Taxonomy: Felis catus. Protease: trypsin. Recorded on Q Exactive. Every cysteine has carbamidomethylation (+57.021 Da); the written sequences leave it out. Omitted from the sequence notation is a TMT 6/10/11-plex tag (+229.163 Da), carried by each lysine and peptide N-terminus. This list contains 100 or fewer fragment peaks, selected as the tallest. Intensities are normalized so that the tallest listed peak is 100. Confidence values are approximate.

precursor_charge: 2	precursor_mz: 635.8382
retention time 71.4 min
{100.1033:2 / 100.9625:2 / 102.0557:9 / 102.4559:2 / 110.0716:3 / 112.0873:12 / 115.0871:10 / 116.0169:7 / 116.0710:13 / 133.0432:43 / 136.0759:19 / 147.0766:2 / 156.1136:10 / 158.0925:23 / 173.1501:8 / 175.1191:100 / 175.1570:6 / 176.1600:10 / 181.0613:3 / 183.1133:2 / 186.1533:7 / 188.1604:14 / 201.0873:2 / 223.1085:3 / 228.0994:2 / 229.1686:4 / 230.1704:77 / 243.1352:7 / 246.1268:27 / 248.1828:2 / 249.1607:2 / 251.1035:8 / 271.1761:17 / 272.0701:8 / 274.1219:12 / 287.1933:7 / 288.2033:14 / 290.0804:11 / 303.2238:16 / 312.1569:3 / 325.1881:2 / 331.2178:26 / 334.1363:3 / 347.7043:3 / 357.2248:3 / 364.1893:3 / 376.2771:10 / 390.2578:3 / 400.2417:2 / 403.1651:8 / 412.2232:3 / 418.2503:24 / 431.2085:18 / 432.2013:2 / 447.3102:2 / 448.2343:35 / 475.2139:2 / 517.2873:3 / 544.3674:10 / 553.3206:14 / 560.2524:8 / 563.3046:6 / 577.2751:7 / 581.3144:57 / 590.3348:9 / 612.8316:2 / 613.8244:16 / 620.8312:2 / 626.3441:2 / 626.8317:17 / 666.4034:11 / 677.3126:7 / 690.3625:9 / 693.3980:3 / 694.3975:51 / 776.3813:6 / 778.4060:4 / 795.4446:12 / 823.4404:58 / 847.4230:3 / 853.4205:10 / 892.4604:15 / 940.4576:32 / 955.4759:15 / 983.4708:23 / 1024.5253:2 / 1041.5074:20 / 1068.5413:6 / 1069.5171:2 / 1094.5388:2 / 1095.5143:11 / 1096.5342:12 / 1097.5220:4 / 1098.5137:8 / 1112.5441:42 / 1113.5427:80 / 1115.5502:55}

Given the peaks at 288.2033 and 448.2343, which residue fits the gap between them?
Gap 160.0310: cysteine (C) with carbamidomethylation, residue mass 160.0306.

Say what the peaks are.
175.1191 = y1; 288.2033 = y2; 448.2343 = y3; 577.2751 = y4; 690.3625 = y5; 853.4205 = y6; 940.4576 = y7; 331.2178 = b1; 418.2503 = b2; 581.3144 = b3; 694.3975 = b4; 823.4404 = b5; 983.4708 = b6; 158.0925 = y1-NH3; 271.1761 = y2-NH3; 431.2085 = y3-NH3; 560.2524 = y4-NH3; 400.2417 = b2-H2O; 563.3046 = b3-H2O; 303.2238 = a1; 390.2578 = a2; 553.3206 = a3; 666.4034 = a4; 795.4446 = a5; 955.4759 = a6; 626.8317 = parent-H2O++; 223.1085 = SY-CO internal; 243.1352 = LE internal; 246.1268 = CI-CO internal; 251.1035 = SY internal; 272.0701 = EC-H2O internal; 274.1219 = CI internal; 290.0804 = EC internal; 364.1893 = SYL internal; 403.1651 = LEC internal; 102.0557 = immonium E; 112.0873 = immonium R-NH3; 133.0432 = immonium C(cam); 136.0759 = immonium Y; 230.1704 = tag ion

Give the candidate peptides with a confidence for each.
TSYLECIR
Est. probability: 99%

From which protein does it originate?
Serotransferrin (TF, A0ABI7XZV6), residues 62 to 69.

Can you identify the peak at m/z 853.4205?
That's y6 at m/z 853.4205, in other words the last 6 residues (YLECIR), charge 1+.

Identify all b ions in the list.
b1, b2, b3, b4, b5 and b6.